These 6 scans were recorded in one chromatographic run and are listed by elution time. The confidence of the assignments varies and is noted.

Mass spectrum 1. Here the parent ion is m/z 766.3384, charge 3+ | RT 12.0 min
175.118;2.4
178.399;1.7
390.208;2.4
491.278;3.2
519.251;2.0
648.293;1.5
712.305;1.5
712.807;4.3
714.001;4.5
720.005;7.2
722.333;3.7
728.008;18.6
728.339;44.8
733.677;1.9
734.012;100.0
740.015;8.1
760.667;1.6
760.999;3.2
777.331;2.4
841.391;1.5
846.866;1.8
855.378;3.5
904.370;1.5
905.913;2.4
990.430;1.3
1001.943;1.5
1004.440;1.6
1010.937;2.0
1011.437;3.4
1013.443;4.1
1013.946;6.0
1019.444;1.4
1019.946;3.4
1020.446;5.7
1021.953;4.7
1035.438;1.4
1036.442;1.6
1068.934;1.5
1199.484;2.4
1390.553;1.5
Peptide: [TMTpro]-ADRES[Phospho]RYEEEEEQSR (confidence 80%); alternatively [TMTpro]-ADRESRY[Phospho]EEEEEQSR (confidence 10%)
Observed mass: 2295.993 Da
Assignments (top candidate):
  175.118 y1
  390.208 y3
  491.278 b2
  519.251 y4
  648.293 y5
  712.305 y11-H3PO4²⁺
  733.677 precursor-H3PO4³⁺
  760.667 precursor-NH3³⁺
  760.999 precursor-NH3³⁺ iso1
  777.331 y6

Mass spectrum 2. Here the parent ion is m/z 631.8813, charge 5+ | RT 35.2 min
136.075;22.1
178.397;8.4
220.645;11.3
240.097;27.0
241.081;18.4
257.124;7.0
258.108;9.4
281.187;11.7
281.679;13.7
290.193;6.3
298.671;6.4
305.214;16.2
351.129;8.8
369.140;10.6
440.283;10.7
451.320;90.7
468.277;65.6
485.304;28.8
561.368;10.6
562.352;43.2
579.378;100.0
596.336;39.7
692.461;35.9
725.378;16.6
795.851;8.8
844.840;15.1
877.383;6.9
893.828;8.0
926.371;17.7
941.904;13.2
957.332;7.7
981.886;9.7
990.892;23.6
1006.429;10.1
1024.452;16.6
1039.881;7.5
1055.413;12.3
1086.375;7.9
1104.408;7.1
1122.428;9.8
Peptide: [TMTpro]-YQEDS[Phospho]DPERS[Phospho]DYEEQQLQK[TMTpro] (confidence 99%)
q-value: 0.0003
Observed mass: 3154.370 Da
Assignments:
  136.075 Y immonium
  240.097 internal QE-H2O
  257.124 internal QQ
  258.108 internal QE
  281.679 y2-NH3²⁺
  290.193 y2²⁺
  305.214 cleaved tag
  440.283 a1
  451.320 y1
  468.277 b1
  561.368 y2-H2O
  562.352 y2-NH3
  579.378 y2
  596.336 b2
  692.461 y3
  725.378 b3
  844.840 b11-H3PO4²⁺
  893.828 b11²⁺
  926.371 b12-H3PO4²⁺
  990.892 b13-H3PO4²⁺
  1024.452 b6-H3PO4
  1039.881 b13²⁺
  1055.413 b14-H3PO4²⁺
  1104.408 b14²⁺
  1122.428 b6

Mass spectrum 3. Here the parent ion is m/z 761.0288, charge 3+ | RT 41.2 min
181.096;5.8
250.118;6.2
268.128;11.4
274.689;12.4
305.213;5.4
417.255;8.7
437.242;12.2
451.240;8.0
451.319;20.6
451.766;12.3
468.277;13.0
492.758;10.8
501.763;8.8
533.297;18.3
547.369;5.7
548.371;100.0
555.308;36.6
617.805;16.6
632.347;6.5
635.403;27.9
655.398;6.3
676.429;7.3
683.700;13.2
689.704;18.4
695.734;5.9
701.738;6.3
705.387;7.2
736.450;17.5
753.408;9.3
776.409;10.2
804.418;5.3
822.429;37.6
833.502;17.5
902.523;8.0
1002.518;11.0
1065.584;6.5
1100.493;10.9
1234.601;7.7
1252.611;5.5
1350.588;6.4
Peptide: [TMTpro]-YSPTS[Phospho]PTYS[Phospho]PTSPK[TMTpro] (confidence 99%)
Observed mass: 2280.065 Da
Assignments:
  274.689 y2²⁺
  305.213 cleaved tag
  417.255 y5²⁺
  451.319 y1
  451.766 y6-H3PO4²⁺
  468.277 b1
  533.297 y7-H3PO4²⁺
  548.371 y2
  555.308 b2
  632.347 y9-H3PO4²⁺
  635.403 y3
  736.450 y4
  753.408 b4
  822.429 b5-H3PO4
  833.502 y5
  902.523 y6-H3PO4
  1065.584 y7-H3PO4
  1100.493 b7-H2O
  1350.588 b9-H3PO4

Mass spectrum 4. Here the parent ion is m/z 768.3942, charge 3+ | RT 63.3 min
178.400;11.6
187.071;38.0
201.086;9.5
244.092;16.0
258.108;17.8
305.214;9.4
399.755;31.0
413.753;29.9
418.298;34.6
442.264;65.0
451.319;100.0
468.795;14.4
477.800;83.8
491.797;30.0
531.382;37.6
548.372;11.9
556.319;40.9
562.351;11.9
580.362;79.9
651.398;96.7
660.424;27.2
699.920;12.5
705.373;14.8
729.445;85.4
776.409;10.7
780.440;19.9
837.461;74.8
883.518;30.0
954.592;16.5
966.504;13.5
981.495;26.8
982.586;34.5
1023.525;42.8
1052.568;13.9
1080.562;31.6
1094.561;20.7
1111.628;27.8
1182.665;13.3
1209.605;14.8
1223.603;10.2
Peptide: [TMTpro]-LLES[Phospho]PGVEAGEGEAEK[TMTpro] (confidence 99%)
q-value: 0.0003
Observed mass: 2302.161 Da
Assignments:
  187.071 internal GE
  201.086 internal EA
  244.092 internal GEG
  258.108 internal EAG
  305.214 cleaved tag
  418.298 b1
  451.319 y1
  531.382 b2
  562.351 y2-H2O
  580.362 y2
  651.398 y3
  660.424 b3
  729.445 b4-H3PO4
  780.440 y4
  837.461 y5
  883.518 b6-H3PO4
  966.504 y6
  981.495 b6
  982.586 b7-H3PO4
  1023.525 y7
  1052.568 a7
  1080.562 b7
  1094.561 y8
  1111.628 b8-H3PO4
  1182.665 b9-H3PO4
  1209.605 b8
  1223.603 y9

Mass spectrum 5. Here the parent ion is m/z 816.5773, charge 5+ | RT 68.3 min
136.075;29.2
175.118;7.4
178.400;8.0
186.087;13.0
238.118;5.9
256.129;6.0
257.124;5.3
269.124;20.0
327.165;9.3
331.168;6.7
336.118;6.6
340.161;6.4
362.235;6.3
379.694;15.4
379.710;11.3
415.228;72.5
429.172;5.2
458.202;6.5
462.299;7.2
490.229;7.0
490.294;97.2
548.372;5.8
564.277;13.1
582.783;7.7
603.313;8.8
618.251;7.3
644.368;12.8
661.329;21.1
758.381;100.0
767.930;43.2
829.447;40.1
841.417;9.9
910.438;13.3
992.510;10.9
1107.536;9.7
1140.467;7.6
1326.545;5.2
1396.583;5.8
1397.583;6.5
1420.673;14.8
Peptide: [TMTpro]-GQPGNAYDGAGQPSAAYLSMSQGAVANANST[Phospho]PPPYER (confidence 80%); alternatively [TMTpro]-GQPGNAYDGAGQPSAAYLSMSQGAVANANS[Phospho]TPPPYER (confidence 10%)
Observed mass: 4077.850 Da
Assignments (top candidate):
  136.075 Y immonium
  175.118 y1
  186.087 internal NA
  238.118 internal PSA-H2O
  256.129 internal PSA
  257.124 internal AGQ
  269.124 internal PGN
  327.165 internal PSAA
  331.168 y5²⁺
  336.118 internal YDG
  340.161 internal PGNA
  362.235 b1
  379.694 y6²⁺
  462.299 a2
  490.229 internal PSAAY
  490.294 b2
  564.277 y4
  603.313 internal PSAAYL
  618.251 internal PGNAYD
  644.368 b4
  661.329 y5
  758.381 y6
  829.447 b6
  841.417 y7-H3PO4
  992.510 b7
  1107.536 b8
  1140.467 y9
  1396.583 y12
  1397.583 y12 iso1
  1420.673 b12

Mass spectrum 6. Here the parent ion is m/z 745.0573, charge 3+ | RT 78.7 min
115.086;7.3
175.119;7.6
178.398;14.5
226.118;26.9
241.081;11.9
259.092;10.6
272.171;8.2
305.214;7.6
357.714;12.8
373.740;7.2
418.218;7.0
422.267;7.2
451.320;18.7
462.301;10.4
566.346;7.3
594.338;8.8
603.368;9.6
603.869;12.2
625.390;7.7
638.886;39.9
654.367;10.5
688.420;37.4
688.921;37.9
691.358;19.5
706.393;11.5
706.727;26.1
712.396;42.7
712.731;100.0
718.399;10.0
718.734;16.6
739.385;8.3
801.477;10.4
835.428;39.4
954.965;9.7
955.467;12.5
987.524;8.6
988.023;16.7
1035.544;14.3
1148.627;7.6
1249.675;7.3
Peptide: [TMTpro]-RSPS[Phospho]TATLSLPSLEAYR (confidence 50%); alternatively [TMTpro]-RS[Phospho]PSTATLSLPSLEAYR (confidence 40%)
Observed mass: 2232.150 Da
Assignments (top candidate):
  175.119 y1
  305.214 cleaved tag
  357.714 b4-H3PO4²⁺
  418.218 y7²⁺
  594.338 b9-H3PO4²⁺
  691.358 b10-NH3²⁺
  712.396 precursor-H3PO4³⁺
  712.731 precursor-H3PO4³⁺ iso1
  739.385 precursor-NH3³⁺
  835.428 y7
  1035.544 y9
  1148.627 y10
  1249.675 y11

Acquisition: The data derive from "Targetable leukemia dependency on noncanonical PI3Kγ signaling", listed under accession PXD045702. The biological material was derived from Homo sapiens. Recorded for this sample: extract: phosphopeptide enrichment (Fe-NTA). The sample was digested using trypsin. The instrument was Orbitrap Fusion Lumos, and the fragmentation method was HCD.